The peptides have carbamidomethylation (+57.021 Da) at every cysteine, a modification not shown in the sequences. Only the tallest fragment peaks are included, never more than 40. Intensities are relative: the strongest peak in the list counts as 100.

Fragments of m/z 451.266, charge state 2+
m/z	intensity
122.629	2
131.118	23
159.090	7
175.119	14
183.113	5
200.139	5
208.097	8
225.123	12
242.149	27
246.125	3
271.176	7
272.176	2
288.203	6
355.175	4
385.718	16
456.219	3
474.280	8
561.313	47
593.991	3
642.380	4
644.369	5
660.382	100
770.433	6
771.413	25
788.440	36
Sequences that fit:
- IQVSWLR, almost certain, 99%
Modifications: none
Chemical formula: C42H68N12O10
Explained intensity: 82%
Bond coverage: 6 of 6
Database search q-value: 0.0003
Source protein: Immunoglobulin heavy constant mu (IGHM, P01871)
Neutral mass: 900.517 Da
Termini: one end was not made by the enzyme
Residues the ladder does not order: none
Assignments:
- 175.12: y1
- 288.20: y2
- 474.28: y3
- 561.31: y4
- 660.38: y5
- 788.44: y6
- 242.15: b2
- 271.18: y2-NH3
- 770.43: y6-H2O
- 771.41: y6-NH3
- 385.72: y6-H2O 2+
- 225.12: b2-NH3
- 159.09: W immonium

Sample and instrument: Organism: Homo sapiens. Conditions of this sample: material: L-PRF conditioned medium; extract: conditioned medium, 3 kDa ultrafiltration. Protease used: trypsin. Acquisition: HCD on LTQ Orbitrap Elite.